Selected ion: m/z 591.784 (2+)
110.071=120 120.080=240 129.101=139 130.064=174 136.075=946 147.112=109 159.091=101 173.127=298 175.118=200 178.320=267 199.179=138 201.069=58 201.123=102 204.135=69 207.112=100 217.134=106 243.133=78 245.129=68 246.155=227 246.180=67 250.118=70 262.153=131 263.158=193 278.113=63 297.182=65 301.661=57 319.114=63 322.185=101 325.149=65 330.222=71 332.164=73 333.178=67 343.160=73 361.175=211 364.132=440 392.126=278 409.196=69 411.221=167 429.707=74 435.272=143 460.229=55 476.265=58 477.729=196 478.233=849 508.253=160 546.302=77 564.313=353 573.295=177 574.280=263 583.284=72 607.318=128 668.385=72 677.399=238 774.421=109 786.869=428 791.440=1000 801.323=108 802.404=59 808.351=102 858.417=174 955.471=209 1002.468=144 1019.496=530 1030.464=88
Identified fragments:
  120.080 immonium F
  136.075 immonium Y
  175.118 y1
  243.133 int. LE
  322.185 y2
  364.132 a2
  392.126 b2
  435.272 y3
  546.302 y4-H2O
  564.313 y4
  677.399 y5
  774.421 y6-NH3
  791.440 y6
  1002.468 y7-NH3
  1019.496 y7
Shortlist:
* YC(+125.05)NLELFR [99%]
Modified residues: N-ethylmaleimide on C2
Calculated mass: 1181.5539 Da
Matched intensity: 42%
Protein match: Eukaryotic translation initiation factor 3 subunit B (PRT1, A0A0K3CEB3)
Residues: 436-443
Organism: Rhodotorula toruloides
Neutral mass: 1181.553 Da

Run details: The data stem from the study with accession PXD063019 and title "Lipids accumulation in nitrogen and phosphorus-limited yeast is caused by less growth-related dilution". Species listed for the study: Yarrowia lipolytica and Rhodotorula toruloides. Sample conditions: strain: IFO0880; material: cells; method: label-free data-dependent acquisition, Orbitrap Fusion Lumos. Proteins were cut into peptides with trypsin. The fragments were produced by HCD.